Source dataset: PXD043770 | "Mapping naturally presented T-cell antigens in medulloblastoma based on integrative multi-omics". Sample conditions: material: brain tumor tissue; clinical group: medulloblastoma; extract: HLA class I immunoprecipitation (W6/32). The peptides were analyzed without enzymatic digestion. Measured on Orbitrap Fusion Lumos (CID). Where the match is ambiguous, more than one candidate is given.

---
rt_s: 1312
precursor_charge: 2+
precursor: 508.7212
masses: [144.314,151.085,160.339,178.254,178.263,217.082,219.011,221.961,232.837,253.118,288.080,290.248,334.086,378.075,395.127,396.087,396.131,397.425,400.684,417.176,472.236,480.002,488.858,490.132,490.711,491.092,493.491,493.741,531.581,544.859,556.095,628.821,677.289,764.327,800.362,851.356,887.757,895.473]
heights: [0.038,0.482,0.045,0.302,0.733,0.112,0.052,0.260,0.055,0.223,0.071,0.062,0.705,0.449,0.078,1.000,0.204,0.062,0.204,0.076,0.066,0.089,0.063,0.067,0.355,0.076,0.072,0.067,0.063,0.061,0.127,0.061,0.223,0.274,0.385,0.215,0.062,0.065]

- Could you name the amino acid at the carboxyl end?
  F = phenylalanine.

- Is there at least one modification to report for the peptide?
  Yes, this peptide has oxidation on M4.

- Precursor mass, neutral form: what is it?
  Neutral mass: 1015.428 Da; formula: (m/z − 1.00728) × 2.

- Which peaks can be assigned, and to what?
  b2 = 217.082; y2 = 253.118; y7²⁺ = 400.684; b8-H2O²⁺ = 417.176; b6 = 677.289; b7 = 764.327; y7 = 800.362; b8 = 851.356

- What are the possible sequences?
  SENM(ox)KASSF, 0.99

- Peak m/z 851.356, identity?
  Identity of m/z 851.356: b8 - the first 8 residues (SENMKASS), charge 1+.